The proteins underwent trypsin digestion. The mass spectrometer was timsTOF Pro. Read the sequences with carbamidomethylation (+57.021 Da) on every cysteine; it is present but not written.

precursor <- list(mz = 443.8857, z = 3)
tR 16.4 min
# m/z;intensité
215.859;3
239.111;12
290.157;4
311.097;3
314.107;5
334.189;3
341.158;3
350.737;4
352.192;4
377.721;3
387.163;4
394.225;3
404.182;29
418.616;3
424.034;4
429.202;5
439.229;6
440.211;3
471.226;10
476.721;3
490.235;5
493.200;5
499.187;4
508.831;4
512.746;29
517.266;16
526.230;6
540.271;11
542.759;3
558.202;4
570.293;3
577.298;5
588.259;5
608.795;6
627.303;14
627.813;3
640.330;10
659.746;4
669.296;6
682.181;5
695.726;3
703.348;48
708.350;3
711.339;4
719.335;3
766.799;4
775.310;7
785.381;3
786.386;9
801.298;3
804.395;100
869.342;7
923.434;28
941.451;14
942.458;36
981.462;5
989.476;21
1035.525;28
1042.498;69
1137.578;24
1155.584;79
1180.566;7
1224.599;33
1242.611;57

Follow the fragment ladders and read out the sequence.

Taking the precursor at m/z 443.8857 with its charge of 3+, we get a neutral mass of 1328.635 Da.

y series, read from the C-terminus, starting from water plus a proton (19.018):
y(n) 404.182: +385.164 = a gap that this step does not resolve
y(n) 517.266: +113.084 = L/I
y(n) 703.348: +186.082 = W
y(n) 804.395: +101.047 = T
y(n) 941.451: +137.056 = H
y(n) 1042.498: +101.047 = T
y(n) 1155.584: +113.086 = L/I
y(n) 1242.611: +87.027 = S
What remains between the final y ion and the whole peptide (MH+)? 87.03 = S

Sequence with mass gaps: SSLTHTWL[385.164 Da]. L = Leu or Ile.

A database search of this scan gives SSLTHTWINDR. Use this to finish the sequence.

Gap 385.164 -> NDR (385.171)
Calculated mass 1328.647 Da; observed 1328.635 Da.

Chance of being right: 0.99
Identified fragments: 804.395 (y6), 1155.584 (y9), 1042.498 (y8), 1242.611 (y10), 703.348 (y5), 1224.599 (y10-18), 404.182 (y3), 512.746 (y8-18(2+)), 923.434 (y7-18), 1137.578 (y9-18), 517.266 (y4), 941.451 (y7), 627.303 (b6), 239.111 (int(TH)), 471.226 (y7(2+)), 786.386 (y6-18), 439.229 (int(SLTH)), 352.192 (int(LTH)), 387.163 (y3-17)